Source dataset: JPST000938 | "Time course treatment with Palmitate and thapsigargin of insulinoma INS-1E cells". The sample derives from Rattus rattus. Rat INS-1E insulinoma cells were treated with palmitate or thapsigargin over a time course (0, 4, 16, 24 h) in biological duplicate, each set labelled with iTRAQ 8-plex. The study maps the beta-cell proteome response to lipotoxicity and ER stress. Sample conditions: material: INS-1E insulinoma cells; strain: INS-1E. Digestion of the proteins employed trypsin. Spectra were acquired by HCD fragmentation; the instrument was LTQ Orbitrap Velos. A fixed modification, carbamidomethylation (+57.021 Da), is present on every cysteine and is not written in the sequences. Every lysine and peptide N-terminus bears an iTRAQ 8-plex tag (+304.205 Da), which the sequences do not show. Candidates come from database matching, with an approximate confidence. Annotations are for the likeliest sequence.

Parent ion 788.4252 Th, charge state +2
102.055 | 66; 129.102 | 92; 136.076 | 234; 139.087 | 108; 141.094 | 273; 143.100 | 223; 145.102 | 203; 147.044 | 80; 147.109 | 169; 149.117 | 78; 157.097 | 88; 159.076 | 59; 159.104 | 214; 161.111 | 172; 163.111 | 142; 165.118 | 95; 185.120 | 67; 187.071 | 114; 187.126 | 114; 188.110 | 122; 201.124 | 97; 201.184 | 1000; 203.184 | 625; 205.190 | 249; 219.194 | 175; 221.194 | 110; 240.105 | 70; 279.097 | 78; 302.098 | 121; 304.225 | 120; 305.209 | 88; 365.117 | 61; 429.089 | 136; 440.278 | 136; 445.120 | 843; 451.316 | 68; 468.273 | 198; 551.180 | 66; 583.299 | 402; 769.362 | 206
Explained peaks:
451.316  y1+ +K
468.273  b1+ +Y
583.299  b2+ +D
769.362  b4+ +AD
440.278  a1+
102.055  imm. E
136.076  imm. Y
305.209  tag ion
Plausible peptides:
1. YDADLENK, high
PTMs: only the fixed ones | Chemical formula: C55[13C]14H110N16[15N]2O23 | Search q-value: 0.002 | Source protein: Transgelin-3 (Tagln3, P37805) | Stretches of unproven order: A3-D4, L5-N7